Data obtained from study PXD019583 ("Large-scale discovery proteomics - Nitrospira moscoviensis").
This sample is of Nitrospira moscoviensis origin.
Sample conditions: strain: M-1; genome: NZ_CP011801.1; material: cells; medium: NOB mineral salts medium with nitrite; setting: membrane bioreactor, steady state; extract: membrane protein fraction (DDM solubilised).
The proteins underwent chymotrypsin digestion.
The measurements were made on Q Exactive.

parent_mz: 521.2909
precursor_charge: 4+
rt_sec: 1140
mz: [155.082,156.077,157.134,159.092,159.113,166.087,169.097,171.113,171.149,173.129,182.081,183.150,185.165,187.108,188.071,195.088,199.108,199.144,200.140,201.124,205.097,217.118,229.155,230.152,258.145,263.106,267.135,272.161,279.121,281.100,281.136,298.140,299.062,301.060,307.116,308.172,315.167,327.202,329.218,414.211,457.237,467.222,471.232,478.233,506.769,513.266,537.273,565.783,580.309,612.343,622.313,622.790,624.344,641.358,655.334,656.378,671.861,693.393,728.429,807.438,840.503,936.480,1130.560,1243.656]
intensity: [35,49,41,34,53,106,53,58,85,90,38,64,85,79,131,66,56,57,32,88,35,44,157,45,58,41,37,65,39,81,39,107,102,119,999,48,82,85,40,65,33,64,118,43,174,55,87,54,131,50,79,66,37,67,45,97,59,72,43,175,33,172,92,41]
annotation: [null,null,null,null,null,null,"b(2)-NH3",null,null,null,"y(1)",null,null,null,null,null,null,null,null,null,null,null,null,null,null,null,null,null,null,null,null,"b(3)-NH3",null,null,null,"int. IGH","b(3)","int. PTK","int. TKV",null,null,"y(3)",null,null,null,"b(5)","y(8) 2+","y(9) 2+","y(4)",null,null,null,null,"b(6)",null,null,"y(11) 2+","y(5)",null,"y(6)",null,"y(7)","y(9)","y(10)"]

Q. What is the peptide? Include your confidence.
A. KGEPTKVVIGHENILREY
Certainty: almost certain, 99%

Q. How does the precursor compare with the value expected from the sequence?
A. Calculated m/z: 521.2890; error: +3.6 ppm.

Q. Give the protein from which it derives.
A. Acyl-[acyl-carrier-protein]--UDP-N-acetylglucosamine O-acyltransferase (lpxA, A0A0K2GG54), residues 73 to 90.